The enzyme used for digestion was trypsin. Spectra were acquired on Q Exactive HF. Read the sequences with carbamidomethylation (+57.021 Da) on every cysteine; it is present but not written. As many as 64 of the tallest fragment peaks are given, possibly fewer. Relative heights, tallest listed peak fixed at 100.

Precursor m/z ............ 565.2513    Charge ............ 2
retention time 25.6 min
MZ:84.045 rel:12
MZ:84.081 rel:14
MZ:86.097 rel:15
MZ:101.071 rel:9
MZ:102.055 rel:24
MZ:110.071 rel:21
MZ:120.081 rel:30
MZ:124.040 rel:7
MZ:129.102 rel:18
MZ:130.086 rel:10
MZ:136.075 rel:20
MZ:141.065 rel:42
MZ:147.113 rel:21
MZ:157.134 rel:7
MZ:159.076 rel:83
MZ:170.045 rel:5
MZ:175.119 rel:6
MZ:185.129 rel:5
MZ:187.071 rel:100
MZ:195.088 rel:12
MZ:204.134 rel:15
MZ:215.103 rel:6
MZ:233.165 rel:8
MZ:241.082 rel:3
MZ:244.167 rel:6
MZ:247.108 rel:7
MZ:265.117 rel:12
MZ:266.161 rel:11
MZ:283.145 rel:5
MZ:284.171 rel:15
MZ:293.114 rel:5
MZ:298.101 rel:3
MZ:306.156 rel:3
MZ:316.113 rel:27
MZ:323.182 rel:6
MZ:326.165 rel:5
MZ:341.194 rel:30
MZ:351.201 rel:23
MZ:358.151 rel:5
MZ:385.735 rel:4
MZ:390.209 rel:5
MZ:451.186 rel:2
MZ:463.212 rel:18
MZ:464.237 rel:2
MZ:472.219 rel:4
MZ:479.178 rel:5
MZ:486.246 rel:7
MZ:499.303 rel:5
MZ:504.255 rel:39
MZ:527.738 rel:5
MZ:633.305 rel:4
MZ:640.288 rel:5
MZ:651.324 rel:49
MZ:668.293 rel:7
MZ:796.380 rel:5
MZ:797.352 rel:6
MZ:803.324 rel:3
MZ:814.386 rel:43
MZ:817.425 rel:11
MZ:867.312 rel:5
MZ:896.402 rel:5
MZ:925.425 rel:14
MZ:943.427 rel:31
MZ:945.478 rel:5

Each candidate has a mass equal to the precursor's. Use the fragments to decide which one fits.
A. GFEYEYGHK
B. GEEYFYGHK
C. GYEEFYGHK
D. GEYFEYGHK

Option B, GEEYFYGHK. How many b and y ions does each candidate match? 6 for A, 12 for B, 7 for C and 8 for D.

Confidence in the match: secure, 99%
Peak identities:
mz,ion
84.045,E-H2O immonium
84.081,K-NH3 immonium
102.055,E immonium
110.071,H immonium
120.081,F immonium
129.102,y1-H2O
130.086,y1-NH3
136.075,Y immonium
147.113,y1
159.076,a2
187.071,b2
195.088,int. GH
265.117,int. EY-CO
266.161,y2-H2O
284.171,y2
293.114,int. EY
298.101,b3-H2O
316.113,b3
323.182,y3-H2O
326.165,y5 2+
341.194,y3
358.151,int. YGH
463.212,y7-H2O 2+
472.219,y7 2+
479.178,b4
486.246,y4-H2O
504.255,y4
527.738,y8-H2O 2+
651.324,y5
814.386,y6
925.425,y7-H2O
943.427,y7